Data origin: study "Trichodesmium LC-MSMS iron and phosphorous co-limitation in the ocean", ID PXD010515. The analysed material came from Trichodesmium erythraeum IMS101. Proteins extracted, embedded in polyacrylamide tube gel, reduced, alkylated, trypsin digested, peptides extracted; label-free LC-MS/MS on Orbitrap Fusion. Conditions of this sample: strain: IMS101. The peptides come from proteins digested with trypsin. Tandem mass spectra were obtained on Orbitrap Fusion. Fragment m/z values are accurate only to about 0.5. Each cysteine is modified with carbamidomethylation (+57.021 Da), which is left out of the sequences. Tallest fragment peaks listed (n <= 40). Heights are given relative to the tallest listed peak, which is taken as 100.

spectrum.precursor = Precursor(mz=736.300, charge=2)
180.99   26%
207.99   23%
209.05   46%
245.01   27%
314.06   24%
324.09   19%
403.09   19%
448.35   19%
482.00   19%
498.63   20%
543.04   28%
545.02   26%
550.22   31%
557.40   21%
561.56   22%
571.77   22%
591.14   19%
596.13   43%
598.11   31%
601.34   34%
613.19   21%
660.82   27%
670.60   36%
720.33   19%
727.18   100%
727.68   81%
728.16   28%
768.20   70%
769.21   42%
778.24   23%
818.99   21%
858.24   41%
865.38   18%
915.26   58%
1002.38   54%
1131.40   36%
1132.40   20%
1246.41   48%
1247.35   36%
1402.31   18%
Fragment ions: 596.13 = y_4+; 768.20 = y_6+ +GD; 915.26 = y_7+ +F; 1002.38 = y_8+ +S; 1131.40 = y_9+ +E; 1246.41 = y_10+ +D; 207.99 = b_2-H2O+; 209.05 = b_2-NH3+; 324.09 = b_3-NH3+; 858.24 = b_8-H2O+; 727.18 = p-H2O++; 769.21 = y_6+ isotope; 1132.40 = y_9+ isotope; 1247.35 = y_10+ isotope
Call: QPDESFGDFCNR (0.99)
PTMs: only the fixed ones
Calculated monoisotopic mass: 1470.5834 Da
Protein match: Sulfite reductase [ferredoxin] (Tery_3544, Q10YP3)
Location: 562-573
Organism: Trichodesmium erythraeum
Precursor neutral mass: 1470.585 Da
Order not shown by the fragments: Q1-P2, G7-D8, F9-R12